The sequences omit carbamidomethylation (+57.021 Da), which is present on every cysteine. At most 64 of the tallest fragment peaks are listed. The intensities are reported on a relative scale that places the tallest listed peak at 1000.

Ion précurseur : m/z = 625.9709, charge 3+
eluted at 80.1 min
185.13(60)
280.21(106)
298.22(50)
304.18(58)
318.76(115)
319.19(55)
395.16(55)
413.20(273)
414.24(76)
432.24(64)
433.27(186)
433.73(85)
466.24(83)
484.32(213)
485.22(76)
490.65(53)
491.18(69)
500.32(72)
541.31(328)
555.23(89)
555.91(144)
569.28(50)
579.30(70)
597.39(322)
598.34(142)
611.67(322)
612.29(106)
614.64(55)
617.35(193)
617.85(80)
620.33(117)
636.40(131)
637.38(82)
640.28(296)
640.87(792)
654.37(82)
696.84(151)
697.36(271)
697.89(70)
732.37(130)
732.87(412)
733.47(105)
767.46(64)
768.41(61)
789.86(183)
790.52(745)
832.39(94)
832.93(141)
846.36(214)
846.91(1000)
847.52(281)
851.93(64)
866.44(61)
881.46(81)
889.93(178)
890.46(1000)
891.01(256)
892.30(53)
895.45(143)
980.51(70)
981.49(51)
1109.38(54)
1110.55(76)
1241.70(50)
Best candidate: PSLDAIGIEDNDGFKER, high
Formula: C80H126N22O30 | Theoretical neutral mass: 1874.9010 Da | Mass error: -5.4 ppm | Share of listed intensity explained: 45% | Bond coverage: 13 of 16 | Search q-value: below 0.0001
Peak assignments: 304.18 -> y(2) | 432.24 -> y(3) | 636.40 -> y(5) | 318.76 -> y(5)(2+) | 433.27 -> y(7)(2+) | 980.51 -> y(8) | 490.65 -> y(8)(2+) | 1109.38 -> y(9) | 555.23 -> y(9)(2+) | 611.67 -> y(10)(2+) | 696.84 -> y(12)(2+) | 732.37 -> y(13)(2+) | 789.86 -> y(14)(2+) | 846.91 -> y(15)(2+) | 889.93 -> y(16)(2+) | 185.13 -> b(2) | 298.22 -> b(3) | 413.20 -> b(4) | 484.32 -> b(5) | 597.39 -> b(6) | 654.37 -> b(7) | 767.46 -> b(8) | 847.52 -> y(7)-H2O | 280.21 -> b(3)-H2O | 395.16 -> b(4)-H2O | 466.24 -> b(5)-H2O | 640.28 -> y(11)(2+) or b(13)-H2O(2+) | 620.33 -> p-H2O(3+) | 485.22 -> b(5)+i | 598.34 -> b(6)+i | 981.49 -> y(8)+i

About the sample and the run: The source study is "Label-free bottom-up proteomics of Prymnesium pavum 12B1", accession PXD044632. The specimen is from Prymnesium parvum. Recorded for this sample: strain: 12B1; material: lyophilized cell pellet; extract: tryptic peptides (urea/SDS lysate). Digestion protease: trypsin. Measured on Orbitrap Fusion (CID). Expect fragment mass errors of up to 0.5 m/z.